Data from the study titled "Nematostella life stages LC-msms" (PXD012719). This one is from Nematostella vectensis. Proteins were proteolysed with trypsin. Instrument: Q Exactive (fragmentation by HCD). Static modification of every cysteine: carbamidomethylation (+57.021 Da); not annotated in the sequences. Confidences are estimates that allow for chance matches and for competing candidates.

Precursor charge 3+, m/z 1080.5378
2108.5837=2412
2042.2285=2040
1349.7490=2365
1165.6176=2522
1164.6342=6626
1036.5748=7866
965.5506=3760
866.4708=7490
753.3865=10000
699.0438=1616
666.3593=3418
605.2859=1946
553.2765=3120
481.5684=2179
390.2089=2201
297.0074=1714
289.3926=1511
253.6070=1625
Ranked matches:
1. MTQIMFETFNSPAMYVAIQAVLSLYASGR (prob. 90%)
Modifications: none; Molecular formula: C146H227N35O42S3; Calculated mass: 3238.5865 Da; Mass error: +1.6 ppm; Matched intensity: 72%; Bonds covered: 9 of 28; Neutral mass: 3238.592 Da; Order not fixed by the main ion series: M1-M5, F6-I18, A26-R29
Labelled peaks: 390.2089 -> y4, 553.2765 -> y5, 666.3593 -> y6, 753.3865 -> y7, 866.4708 -> y8, 965.5506 -> y9, 1036.5748 -> y10, 1164.6342 -> y11, 605.2859 -> b5